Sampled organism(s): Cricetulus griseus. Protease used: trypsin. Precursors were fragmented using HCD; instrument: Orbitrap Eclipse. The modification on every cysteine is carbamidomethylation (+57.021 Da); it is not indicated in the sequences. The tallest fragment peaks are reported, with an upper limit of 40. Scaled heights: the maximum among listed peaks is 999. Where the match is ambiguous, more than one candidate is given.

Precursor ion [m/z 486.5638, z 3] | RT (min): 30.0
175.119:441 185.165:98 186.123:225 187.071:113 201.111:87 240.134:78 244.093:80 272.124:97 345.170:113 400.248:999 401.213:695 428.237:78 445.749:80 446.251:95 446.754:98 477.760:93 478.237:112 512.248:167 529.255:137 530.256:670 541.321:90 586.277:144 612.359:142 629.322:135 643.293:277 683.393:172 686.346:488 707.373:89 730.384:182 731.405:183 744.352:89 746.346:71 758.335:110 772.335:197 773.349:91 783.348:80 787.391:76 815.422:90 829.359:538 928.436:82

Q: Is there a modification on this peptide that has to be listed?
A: Negative.

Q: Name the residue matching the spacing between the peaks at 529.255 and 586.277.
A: The gap amounts to 57.022; the matching residue is glycine (G) at residue mass 57.021.

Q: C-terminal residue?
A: It is arginine (R).

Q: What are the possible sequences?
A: {"RMGPSGGEGVEPER": "99%"}

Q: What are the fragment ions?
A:
175.119 → y1
187.071 → int GE
201.111 → y3^2
244.093 → int GGE
345.170 → b3
401.213 → y3
512.248 → y4-18
529.255 → b5
530.256 → y4
586.277 → b6
629.322 → y5
643.293 → b7
686.346 → y6
772.335 → b8
829.359 → b9
928.436 → b10

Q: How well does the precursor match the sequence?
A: That is an error of -2.3 ppm, since the calculated m/z is 486.5649.

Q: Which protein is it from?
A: LIM and SH3 domain protein 1 (Lasp1, A0A3L7HCL7), residues 130 to 143 (other genes whose proteins hold it: 1).

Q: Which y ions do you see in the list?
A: y1, y3, y4, y5 and y6.